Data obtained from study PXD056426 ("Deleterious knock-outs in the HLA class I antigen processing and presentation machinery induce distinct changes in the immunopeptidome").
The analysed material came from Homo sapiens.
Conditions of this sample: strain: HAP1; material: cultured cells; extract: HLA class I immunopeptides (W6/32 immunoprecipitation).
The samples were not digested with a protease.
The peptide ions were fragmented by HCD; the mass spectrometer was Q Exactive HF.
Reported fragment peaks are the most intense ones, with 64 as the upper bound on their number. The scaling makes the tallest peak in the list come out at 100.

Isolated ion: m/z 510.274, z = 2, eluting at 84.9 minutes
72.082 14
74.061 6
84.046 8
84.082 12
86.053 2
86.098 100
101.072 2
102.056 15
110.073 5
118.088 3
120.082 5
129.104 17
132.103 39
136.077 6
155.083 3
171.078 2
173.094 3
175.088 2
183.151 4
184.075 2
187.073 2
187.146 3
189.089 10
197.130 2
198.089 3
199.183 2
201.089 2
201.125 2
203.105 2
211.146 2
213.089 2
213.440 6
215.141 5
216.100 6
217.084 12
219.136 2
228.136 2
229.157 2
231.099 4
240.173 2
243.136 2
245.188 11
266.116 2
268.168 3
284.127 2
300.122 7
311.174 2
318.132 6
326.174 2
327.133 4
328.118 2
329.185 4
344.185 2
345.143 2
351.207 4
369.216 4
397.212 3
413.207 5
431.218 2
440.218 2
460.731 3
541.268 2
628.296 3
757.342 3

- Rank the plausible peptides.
  SETINTELL
Confidence: 99%
Other candidates: none

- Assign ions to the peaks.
  imm T: 74.061
imm E-H2O: 84.046
imm L/I: 86.098
imm E: 102.056
y(1): 132.103
int TI-CO: 187.146
a(2): 189.089
int TI-H2O: 197.130
int NT-H2O: 198.089
int ET-CO: 203.105
int ET-H2O: 213.089
int TI: 215.141
int NT: 216.100
b(2): 217.084
int IN: 228.136
int ET: 231.099
int EL: 243.136
y(2): 245.188
b(3)-H2O: 300.122
int TIN-H2O: 311.174
b(3): 318.132
int ETI-H2O: 326.174
int NTE-H2O: 327.133
int TIN: 329.185
int ETI: 344.185
int NTE: 345.143
b(4)-H2O: 413.207
b(4): 431.218
b(6)-H2O: 628.296
b(7)-H2O: 757.342

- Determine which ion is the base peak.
  The peak at m/z 86.098 comes from imm L/I, that is, the immonium ion of leucine or isoleucine.

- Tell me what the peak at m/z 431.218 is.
  It is b(4) at m/z 431.218: the first 4 residues (SETI), charge 1+.

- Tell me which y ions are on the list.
  y1 and y2.

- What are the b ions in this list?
  b2, b3 and b4.